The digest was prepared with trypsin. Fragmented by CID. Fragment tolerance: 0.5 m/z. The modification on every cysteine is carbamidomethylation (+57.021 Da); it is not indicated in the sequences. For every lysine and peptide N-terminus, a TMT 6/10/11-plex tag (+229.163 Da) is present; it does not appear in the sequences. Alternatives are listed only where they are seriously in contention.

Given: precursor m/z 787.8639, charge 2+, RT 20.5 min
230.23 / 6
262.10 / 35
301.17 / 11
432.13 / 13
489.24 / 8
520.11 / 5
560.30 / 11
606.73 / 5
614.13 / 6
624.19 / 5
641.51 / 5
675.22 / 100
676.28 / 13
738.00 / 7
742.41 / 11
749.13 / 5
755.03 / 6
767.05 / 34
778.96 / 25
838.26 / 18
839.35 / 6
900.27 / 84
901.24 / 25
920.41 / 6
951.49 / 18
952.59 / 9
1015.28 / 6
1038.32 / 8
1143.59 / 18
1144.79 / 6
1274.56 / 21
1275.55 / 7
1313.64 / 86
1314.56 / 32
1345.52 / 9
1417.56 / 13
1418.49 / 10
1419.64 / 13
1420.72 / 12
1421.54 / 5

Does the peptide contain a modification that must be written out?
No, there is none to report.

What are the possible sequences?
AMGADYLSCDSR (prob. 99%)

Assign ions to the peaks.
y2 +SR	262.10
y5 +SCD	624.19
y7 +YL	900.27
y8 +D	1015.28
y10 +GA	1143.59
y11 +M	1274.56
b1 +A	301.17
b2 +M	432.13
b3 +G	489.24
b4 +A	560.30
b5 +D	675.22
b6 +Y	838.26
b7 +L	951.49
b8 +S	1038.32
b10 +CD	1313.64
y4-NH3	520.11
prec-H2O++	778.96
b5 iso1	676.28
b6 iso1	839.35
y7 iso1	901.24
b7 iso1	952.59
y11 iso1	1275.55
b10 iso1	1314.56